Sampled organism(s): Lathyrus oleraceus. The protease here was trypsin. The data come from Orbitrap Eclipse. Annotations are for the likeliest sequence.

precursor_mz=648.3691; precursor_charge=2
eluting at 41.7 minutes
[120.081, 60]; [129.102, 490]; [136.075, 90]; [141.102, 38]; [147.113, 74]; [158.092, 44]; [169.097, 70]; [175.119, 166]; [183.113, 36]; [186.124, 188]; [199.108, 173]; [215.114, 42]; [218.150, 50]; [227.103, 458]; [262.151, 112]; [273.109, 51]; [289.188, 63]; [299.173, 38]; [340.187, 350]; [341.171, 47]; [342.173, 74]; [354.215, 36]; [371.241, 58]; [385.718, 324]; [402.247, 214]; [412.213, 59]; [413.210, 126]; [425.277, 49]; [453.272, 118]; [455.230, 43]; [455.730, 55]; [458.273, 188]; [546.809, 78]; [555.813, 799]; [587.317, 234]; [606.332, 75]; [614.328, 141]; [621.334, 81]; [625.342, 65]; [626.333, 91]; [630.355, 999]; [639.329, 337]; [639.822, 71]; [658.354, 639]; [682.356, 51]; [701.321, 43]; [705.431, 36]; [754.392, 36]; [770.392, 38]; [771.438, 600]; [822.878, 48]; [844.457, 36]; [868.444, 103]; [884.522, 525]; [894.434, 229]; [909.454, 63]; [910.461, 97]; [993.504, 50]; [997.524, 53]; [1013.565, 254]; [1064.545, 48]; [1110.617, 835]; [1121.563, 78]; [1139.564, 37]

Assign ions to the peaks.
175.12 = y1 +R; 371.24 = y3 +PV; 458.27 = y4 +S; 587.32 = y5 +E; 658.35 = y6 +A; 771.44 = y7 +L; 884.52 = y8 +L; 1013.57 = y9 +E; 1110.62 = y10 +P; 555.81 = y10²⁺; 186.12 = b2 +GK; 158.09 = y1-NH3; 354.22 = y3-NH3; 546.81 = y10-H2O²⁺; 169.10 = b2-NH3; 199.11 = PE-CO internal; 227.10 = PE internal; 340.19 = PEL internal; 453.27 = PELL internal

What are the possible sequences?
GKPELLAESPVR 99%

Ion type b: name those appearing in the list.
b2.

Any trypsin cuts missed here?
None were missed.

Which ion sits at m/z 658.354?
At m/z 658.354 the ion is y6, which denotes the last 6 residues (AESPVR), charge 1+.

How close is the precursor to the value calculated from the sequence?
m/z (calc) = 648.3695; error = -0.7 ppm.